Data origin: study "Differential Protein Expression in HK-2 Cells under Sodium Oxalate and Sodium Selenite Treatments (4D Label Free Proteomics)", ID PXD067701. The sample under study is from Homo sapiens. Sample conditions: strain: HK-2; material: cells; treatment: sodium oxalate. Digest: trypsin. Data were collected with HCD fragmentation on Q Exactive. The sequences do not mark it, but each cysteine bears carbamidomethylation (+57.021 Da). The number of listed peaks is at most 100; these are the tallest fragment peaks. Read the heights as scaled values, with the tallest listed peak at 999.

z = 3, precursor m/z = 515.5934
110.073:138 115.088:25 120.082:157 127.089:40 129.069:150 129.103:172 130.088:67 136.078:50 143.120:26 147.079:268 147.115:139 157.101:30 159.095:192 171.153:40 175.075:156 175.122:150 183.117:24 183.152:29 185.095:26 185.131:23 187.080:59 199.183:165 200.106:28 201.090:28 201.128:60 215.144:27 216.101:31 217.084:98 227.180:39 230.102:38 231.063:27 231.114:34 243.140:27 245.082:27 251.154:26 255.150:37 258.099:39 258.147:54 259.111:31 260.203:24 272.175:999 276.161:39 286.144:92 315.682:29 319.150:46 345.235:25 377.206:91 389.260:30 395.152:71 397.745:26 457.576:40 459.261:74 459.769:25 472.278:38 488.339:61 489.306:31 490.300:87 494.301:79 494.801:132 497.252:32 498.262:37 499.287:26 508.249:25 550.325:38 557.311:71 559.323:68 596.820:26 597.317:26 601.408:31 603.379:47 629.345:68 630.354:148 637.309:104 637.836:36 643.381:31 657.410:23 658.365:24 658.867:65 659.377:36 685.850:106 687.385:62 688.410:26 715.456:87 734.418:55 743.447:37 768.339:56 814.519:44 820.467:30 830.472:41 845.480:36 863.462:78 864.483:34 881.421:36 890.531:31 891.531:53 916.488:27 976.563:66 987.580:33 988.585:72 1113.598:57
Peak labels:
- 147.115: y(1)
- 276.161: y(2)
- 377.206: y(3)
- 490.300: y(4)
- 603.379: y(5)
- 734.418: y(6)
- 863.462: y(7)
- 976.563: y(8)
- 1113.598: y(9)
- 557.311: y(9)^2
- 637.309: y(10)^2
- 685.850: y(11)^2
- 175.075: b(2)
- 129.103: y(1)-H2O
- 130.088: y(1)-NH3
- 258.147: y(2)-H2O
- 472.278: y(4)-H2O
- 147.079: a(2)
- 395.152: internal PCH
- 110.073: H immonium
Candidates, best first:
1. SSPCHIEMILTEK (confident, 99%)
Modifications: only the fixed ones; Elemental formula: C65H109N17O22S2; Matched intensity: 28%; Cleavages seen: 11 of 12; From protein: Large ribosomal subunit protein uL22 (RPL17, P18621); Position in protein: 141-153; Taxon: Homo sapiens; Termini: one end was not made by the enzyme; Stretches of unproven order: none